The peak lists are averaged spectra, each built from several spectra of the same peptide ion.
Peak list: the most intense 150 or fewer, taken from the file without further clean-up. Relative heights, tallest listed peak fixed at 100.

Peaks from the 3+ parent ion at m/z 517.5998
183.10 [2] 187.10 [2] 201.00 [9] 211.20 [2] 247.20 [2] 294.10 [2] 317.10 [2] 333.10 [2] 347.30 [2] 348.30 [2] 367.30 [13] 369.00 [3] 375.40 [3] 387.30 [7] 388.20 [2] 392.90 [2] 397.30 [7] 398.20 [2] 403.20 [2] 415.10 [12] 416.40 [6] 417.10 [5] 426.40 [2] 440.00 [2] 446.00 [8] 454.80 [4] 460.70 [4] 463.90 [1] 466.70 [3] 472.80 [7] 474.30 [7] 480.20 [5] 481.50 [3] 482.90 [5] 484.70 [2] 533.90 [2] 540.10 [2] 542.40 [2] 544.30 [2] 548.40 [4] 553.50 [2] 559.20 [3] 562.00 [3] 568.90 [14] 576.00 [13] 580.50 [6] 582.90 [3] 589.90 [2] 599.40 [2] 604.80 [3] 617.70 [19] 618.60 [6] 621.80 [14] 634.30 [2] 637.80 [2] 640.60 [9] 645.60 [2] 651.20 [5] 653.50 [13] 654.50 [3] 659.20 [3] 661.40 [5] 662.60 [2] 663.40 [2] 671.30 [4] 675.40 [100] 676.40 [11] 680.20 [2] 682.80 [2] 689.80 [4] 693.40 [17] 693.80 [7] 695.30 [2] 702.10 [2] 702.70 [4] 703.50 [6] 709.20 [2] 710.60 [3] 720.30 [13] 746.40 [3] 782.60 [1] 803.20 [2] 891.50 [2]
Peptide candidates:
1. VTDAGFEVFALEPR (75%)
Ion assignments: 675.40 [y12++], 720.30 [b7], 576.00 [b11++], 201.00 [b2 or y3++], 640.60 [b12++], 387.30 [b4], 582.90 [y10++], 388.20 [b4 M+1]

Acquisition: Sample: Escherichia coli. Ion dissociation was performed by CID. Expect fragment mass errors of up to 0.5 m/z.